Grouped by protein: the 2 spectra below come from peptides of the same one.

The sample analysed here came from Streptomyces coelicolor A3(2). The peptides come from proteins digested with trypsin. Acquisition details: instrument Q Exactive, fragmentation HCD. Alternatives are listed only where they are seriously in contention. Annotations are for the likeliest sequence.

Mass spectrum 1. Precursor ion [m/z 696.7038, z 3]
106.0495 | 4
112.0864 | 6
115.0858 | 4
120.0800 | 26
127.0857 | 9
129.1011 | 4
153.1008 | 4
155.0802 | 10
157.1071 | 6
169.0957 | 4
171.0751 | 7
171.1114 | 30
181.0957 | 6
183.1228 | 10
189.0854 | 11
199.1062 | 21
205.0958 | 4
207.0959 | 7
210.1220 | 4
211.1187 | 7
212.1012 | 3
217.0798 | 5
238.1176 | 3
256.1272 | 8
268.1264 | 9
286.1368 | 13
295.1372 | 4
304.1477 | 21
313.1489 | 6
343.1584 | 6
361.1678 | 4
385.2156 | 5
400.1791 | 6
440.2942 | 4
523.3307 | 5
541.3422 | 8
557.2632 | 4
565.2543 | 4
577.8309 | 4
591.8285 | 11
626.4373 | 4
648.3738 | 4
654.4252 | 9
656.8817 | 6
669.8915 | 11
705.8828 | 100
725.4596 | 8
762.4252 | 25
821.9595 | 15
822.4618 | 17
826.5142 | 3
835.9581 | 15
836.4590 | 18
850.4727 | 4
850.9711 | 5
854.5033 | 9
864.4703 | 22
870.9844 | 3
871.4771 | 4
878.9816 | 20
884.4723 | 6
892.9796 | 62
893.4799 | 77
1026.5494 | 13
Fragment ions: b13++ = 705.8828, b17++ iso1 = 893.4799, b17++ = 892.9796, internal PT-CO = 171.1114, imm F = 120.0800, b14++ = 762.4252, b16++ = 864.4703, internal PT = 199.1062, y3 = 304.1477, b15++ iso1 = 836.4590, b15++ = 835.9581, y3-H2O = 286.1368, b10 = 1026.5494, b11++ = 591.8285, y2-H2O = 189.0854, internal GP = 155.0802, b6 = 654.4252, internal GP-CO = 127.0857, b8 = 854.5033, internal GPT = 256.1272, b7 = 725.4596, b5 = 541.3422, b2-NH3 = 211.1187, y2 = 207.0959, internal GGPT = 313.1489, y5-H2O = 400.1791, imm R-NH3 = 112.0864, internal PT-H2O = 181.0957, b17-NH3++ = 884.4723, y4-H2O = 343.1584, internal DRI = 385.2156, b5-H2O = 523.3307, b4 = 440.2942, y6 = 565.2543, y1 = 106.0495, b12++ = 648.3738, internal FG = 205.0958, y4 = 361.1678, internal GGP = 212.1012, internal GPT-H2O = 238.1176
Candidate: RAIVTLAEGDRIDIFGGPTS (prob. 0.99)

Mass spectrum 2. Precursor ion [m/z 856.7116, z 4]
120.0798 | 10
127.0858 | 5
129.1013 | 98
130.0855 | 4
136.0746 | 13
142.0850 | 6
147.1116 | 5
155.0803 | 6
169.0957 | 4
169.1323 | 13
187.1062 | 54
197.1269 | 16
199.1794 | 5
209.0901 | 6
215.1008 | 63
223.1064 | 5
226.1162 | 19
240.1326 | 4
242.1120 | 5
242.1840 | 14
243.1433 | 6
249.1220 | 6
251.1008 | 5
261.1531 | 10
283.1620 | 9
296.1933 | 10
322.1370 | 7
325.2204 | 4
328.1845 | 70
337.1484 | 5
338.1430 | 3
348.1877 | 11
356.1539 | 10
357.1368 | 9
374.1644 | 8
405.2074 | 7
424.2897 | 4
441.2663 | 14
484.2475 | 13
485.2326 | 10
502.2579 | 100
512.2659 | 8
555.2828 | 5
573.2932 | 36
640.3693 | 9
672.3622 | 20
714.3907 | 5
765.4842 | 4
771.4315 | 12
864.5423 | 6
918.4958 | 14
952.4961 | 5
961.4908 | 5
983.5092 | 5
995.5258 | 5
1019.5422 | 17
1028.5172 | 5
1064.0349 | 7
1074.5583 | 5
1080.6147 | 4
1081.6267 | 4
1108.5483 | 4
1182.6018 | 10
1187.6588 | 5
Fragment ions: y5 = 502.2579, y1-H2O = 129.1013, b3 = 328.1845, b2 = 215.1008, a2 = 187.1062, y6 = 573.2932, y7 = 672.3622, internal APG = 226.1162, y10 = 1019.5422, internal PV = 197.1269, internal LK = 242.1840, b4 = 441.2663, y9 = 918.4958, y5-H2O = 484.2475, imm Y = 136.0746, internal PV-CO = 169.1323, y8 = 771.4315, y3 = 348.1877, y2 = 261.1531, y5-NH3 = 485.2326, internal PVV = 296.1933, y11 = 1182.6018, imm F = 120.0798, internal PGSN = 356.1539, internal PVVSE = 512.2659, internal SYA = 322.1370, y4 = 405.2074, y2-H2O = 243.1433, internal PG = 155.0803, b8 = 864.5423, internal TF = 249.1220, internal SY = 251.1008, y6-H2O = 555.2828, y26+++ = 952.4961, internal PG-CO = 127.0858, internal PGS = 242.1120, internal SY-CO = 223.1064, y1 = 147.1116, y18++ = 983.5092, internal AP = 169.0957, internal KPVV = 424.2897, b10 iso1 = 1081.6267, y20++ = 1108.5483, y1-NH3 = 130.0855, internal KPV = 325.2204, b10 = 1080.6147, b7 = 765.4842
Candidate: DVLLKPVVSEKSYALLDENKYTFVVAPGSNK (prob. 0.99)

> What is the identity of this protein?
Large ribosomal subunit protein uL23 (rplW, Q9L0D8).

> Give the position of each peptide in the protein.
DVLLKPVVSEKSYALLDENKYTFVVAPGSNK (48-78), RAIVTLAEGDRIDIFGGPTS (120-139).

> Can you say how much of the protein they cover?
37% (51 of 139 residues).